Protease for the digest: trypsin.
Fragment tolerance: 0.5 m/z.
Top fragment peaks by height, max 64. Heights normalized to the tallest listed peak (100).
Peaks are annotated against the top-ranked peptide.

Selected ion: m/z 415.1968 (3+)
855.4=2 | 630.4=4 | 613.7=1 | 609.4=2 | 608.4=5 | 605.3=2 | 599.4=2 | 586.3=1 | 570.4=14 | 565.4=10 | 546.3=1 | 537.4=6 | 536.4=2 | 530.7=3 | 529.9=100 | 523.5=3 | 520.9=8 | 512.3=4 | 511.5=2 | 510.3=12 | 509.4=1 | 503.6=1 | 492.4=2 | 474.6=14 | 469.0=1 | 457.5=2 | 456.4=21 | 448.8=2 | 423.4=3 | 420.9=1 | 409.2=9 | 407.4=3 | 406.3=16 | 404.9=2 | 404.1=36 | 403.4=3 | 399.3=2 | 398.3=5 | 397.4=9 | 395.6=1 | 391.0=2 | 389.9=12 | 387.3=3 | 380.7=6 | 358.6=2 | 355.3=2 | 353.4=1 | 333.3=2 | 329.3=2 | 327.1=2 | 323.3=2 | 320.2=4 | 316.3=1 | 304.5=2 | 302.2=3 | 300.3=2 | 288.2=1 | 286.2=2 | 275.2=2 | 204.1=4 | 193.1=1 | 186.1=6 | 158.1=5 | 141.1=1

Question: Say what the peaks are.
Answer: 204.1 y2+ +GK, 355.3 y6++, 456.4 y8++ +AM, 529.9 y9++ +F, 565.4 y10++ +A, 333.3 b3+ +NAF, 404.1 b4+ +A, 302.2 y3-NH3+, 158.1 a2+, 409.2 precursor-H2O+++, 404.9 b4+ M+1

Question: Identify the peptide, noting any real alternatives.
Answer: NAFAMFDKDGK (very high)

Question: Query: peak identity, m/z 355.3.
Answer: Assignment for m/z 355.3: y6++, i.e. the last 6 residues (FDKDGK), charge 2+.